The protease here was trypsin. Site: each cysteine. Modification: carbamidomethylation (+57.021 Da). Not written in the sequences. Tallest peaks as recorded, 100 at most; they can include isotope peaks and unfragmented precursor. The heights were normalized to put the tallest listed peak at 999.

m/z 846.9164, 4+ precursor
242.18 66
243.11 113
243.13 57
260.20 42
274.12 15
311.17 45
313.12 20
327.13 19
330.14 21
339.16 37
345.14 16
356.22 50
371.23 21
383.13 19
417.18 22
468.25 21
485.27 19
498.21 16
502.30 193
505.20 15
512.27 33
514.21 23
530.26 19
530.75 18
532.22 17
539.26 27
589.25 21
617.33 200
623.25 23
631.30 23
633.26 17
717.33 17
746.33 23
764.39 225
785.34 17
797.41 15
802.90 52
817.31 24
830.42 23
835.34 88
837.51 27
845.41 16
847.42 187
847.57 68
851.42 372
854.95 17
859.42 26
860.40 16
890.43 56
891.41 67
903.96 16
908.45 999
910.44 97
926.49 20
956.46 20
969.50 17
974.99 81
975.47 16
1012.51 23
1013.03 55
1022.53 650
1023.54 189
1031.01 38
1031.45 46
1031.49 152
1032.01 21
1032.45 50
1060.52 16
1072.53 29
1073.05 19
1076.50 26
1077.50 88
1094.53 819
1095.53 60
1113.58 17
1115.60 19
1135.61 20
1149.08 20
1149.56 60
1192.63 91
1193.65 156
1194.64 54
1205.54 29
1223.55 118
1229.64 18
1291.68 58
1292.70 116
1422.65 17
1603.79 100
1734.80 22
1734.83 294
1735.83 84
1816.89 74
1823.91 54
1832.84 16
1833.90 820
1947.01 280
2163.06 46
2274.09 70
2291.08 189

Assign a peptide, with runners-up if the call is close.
{"LKKPLAGEYDNSTGEMVINTEWGSFDNQLK": "99%"}

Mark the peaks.
- 243.11: int(NQ)
- 260.20: y2
- 327.13: int(NTE-H2O)
- 345.14: int(NTE)
- 371.23: y3-NH3
- 417.18: int(GEMV)
- 468.25: int(PLAGE)
- 485.27: y4-NH3
- 502.30: y4
- 505.20: int(FDNQ)
- 539.26: y9-NH3 2+
- 617.33: y5
- 631.30: int(PLAGEY)
- 764.39: y6
- 837.51: b8
- 851.42: y7
- 859.42: b16-NH3 2+
- 890.43: y8-H2O
- 891.41: y15 2+
- 908.45: y8
- 975.47: y17-H2O 2+
- 1031.01: b19 2+
- 1072.53: b20-H2O 2+
- 1073.05: b20-NH3 2+
- 1076.50: y9-H2O
- 1077.50: y9-NH3
- 1094.53: y9
- 1095.53: y9 iso1
- 1115.60: b10
- 1205.54: y10-H2O
- 1223.55: y10
- 1229.64: b11
- 1603.79: b15
- 1734.83: b16
- 1735.83: b16 iso1
- 1816.89: b17-NH3
- 1833.90: b17
- 1947.01: b18
- 2274.09: b21-NH3
- 2291.08: b21

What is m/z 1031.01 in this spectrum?
The peak at m/z 1031.01 belongs to b19 2+, i.e. the first 19 residues (LKKPLAGEYDNSTGEMVIN), charge 2+.

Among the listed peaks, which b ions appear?
b8, b10, b11, b15, b16, b17, b18, b19 and b21.

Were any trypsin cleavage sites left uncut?
Cleavage was missed after K2, for a total of 1.